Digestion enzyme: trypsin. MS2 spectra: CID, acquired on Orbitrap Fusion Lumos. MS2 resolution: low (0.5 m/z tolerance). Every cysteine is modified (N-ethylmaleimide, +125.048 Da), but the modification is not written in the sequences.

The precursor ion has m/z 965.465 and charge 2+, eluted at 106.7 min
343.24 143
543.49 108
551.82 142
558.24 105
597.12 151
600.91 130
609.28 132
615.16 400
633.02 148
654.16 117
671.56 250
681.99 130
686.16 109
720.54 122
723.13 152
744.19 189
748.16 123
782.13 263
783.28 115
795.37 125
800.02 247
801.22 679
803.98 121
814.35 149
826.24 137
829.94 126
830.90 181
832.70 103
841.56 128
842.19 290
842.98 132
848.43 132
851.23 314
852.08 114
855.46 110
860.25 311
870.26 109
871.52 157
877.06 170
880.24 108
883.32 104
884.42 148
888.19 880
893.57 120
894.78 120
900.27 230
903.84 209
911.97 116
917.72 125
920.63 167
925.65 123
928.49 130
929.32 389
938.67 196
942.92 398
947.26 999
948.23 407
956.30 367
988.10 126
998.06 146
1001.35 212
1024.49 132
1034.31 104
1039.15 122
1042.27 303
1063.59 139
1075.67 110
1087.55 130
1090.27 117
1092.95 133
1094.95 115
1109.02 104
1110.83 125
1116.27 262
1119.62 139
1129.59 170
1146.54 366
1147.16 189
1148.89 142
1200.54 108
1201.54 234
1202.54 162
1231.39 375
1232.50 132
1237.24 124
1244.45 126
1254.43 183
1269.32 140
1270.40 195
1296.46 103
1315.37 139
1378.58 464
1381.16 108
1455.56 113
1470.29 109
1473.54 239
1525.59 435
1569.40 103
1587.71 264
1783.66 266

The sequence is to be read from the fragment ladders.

The precursor has m/z 965.465 and charge 2+, which gives a neutral mass of 1928.915 Da.

y series, reading in from the C-terminus, initial value water plus a proton (19.018):
y ion 343.24: +324.22 = residues not identified by this step
y ion 558.24: +215.00 = a mass that would fit K/Q + S, or N + T
y ion 615.16: +56.92 = G
y ion 744.19: +129.03 = E
y ion 801.22: +57.03 = G
y ion 888.19: +86.97 = S
y ion 1001.35: +113.16 = L/I
y ion 1116.27: +114.92 = D
y ion 1231.39: +115.12 = D
y ion 1378.58: +147.19 = F
y ion 1525.59: +147.01 = F
Interval from the last y ion to the full peptide (MH+): 404.33 = residues not identified by this step

b series, reading in from the N-terminus, initial value a proton (1.007):
b ion 814.35: +813.34 = residues not identified by this step
b ion 929.32: +114.97 = D
b ion 1042.27: +112.95 = L/I
b ion 1315.37: +273.10 = a mass that would fit S + W
b ion 1473.54: +158.17 = a mass that would fit A + S, or G + T
b ion 1587.71: +114.17 = N
b ion 1783.66: +195.95 = a mass that would fit P + V
From the last b ion up to MH+ less water: 128.25 = K/Q

From b 1473.54, y 558.24 and the neutral mass: 100.85 = T

Partial sequence: (404.33 Da)FFDDLSGEGTN(195.95 Da)(K/Q). Leu and Ile weigh the same, so both are written L.

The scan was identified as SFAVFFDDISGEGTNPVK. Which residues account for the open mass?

404.33: SFAV, 404.206 by calculation
195.95: PV, 196.121 by calculation
Whole peptide: calculated 1928.916 Da, measured 1928.915.

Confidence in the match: very high, 99%
Fragment annotation: y3 = 343.24; y5 = 558.24; y6 = 615.16; y7 = 744.19; y8 = 801.22; b7 = 814.35; y16++ = 848.43; y9-H2O = 870.26; y9 = 888.19; b8 = 929.32; precursor-H2O++ = 956.30; y10 = 1001.35; b9 = 1042.27; y11 = 1116.27; y12 = 1231.39; y12 isotope = 1232.50; b12 = 1315.37; y13 = 1378.58; b14-H2O = 1455.56; b14 = 1473.54; y14 = 1525.59; b15 = 1587.71; b17 = 1783.66